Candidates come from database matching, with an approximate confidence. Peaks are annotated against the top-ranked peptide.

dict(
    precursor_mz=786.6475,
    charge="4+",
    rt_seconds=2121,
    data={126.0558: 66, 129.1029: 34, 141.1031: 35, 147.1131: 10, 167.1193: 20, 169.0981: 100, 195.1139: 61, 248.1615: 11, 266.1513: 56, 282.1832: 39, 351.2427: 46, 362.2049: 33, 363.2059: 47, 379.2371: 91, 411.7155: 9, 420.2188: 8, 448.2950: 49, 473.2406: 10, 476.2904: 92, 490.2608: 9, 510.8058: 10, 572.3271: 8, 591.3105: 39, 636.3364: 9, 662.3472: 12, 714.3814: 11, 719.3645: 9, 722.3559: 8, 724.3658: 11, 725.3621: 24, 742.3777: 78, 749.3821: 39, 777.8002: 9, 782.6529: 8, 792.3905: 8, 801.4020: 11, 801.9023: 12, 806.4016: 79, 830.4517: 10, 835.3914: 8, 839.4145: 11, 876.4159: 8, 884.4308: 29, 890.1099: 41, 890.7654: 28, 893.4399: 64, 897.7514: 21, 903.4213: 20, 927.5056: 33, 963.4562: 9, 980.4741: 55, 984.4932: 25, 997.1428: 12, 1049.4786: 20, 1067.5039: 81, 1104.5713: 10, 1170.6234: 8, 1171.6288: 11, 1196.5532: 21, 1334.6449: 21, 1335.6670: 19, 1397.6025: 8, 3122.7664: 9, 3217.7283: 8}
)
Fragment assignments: y1 +K (147.1131) | y2 +T (248.1615) | y3 +N (362.2049) | y4 +Q (490.2608) | y5 +T (591.3105) | y6 +A (662.3472) | y7 +S (749.3821) | y8 +G (806.4016) | y9 +S (893.4399) | y10 +S (980.4741) | y11 +S (1067.5039) | y12 +E (1196.5532) | y14 +SN (1397.6025) | y26 2+ (1334.6449) | y26 3+ (890.1099) | b2 +PP (195.1139) | b4 +PA (363.2059) | b5 +L (476.2904) | b10 2+ (510.8058) | y1-H2O (129.1029) | y4-NH3 (473.2406) | y9-NH3 (876.4159) | y10-NH3 (963.4562) | y11-H2O (1049.4786) | a2 (167.1193) | a5 (448.2950) | int PA-CO (141.1031) | int PA (169.0981) | int PPA (266.1513) | int PAL (282.1832) | int PPAL (379.2371)
Candidate: PPPALPPPPRPVADKDTSNESSSGSATQNTK (prob. 99%)
Modifications: none
Molecular formula: C133H215N39O49
Error: +2.5 ppm
Backbone bonds with an ion: 17 of 30
From protein: Muscarinic acetylcholine receptor M4 (CHRM4, P08173)
Measured neutral mass: 3142.561 Da
Residues the ladder does not order: P3-A4, P6-R10, P11-T17, S18-N19

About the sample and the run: Source species: Homo sapiens. Fragmented by HCD.